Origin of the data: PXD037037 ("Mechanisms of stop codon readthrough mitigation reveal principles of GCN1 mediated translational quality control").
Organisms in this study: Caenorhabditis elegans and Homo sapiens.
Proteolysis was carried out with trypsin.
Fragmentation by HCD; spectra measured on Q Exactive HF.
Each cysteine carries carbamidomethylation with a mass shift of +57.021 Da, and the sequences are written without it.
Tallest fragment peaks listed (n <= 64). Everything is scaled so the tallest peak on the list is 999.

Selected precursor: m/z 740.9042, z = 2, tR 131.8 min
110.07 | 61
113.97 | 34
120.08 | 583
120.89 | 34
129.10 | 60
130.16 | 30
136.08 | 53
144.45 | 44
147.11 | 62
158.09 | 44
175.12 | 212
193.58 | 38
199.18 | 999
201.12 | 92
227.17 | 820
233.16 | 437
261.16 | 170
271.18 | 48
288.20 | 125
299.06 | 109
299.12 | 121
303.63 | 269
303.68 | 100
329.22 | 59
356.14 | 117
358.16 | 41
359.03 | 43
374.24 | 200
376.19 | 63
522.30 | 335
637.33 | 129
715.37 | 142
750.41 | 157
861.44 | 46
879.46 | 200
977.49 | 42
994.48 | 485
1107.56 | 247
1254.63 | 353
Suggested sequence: IIFIDEIDSFLR - 99%
Theoretical neutral mass: 1479.7973 Da; Error: -2.4 ppm; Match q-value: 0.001; Order not shown by the fragments: S9-F10
Peak annotations: {"imm. F": 120.08, "y1-NH3": 158.09, "y1": 175.12, "a2": 199.18, "b2": 227.17, "internal-IF-CO": 233.16, "internal-IF": 261.16, "y2-NH3": 271.18, "y2": 288.20, "internal-IDE": 358.16, "b3": 374.24, "internal-FID": 376.19, "y4": 522.30, "y5": 637.33, "y6": 750.41, "y7-H2O": 861.44, "y7": 879.46, "y8": 994.48, "y9": 1107.56, "y10": 1254.63}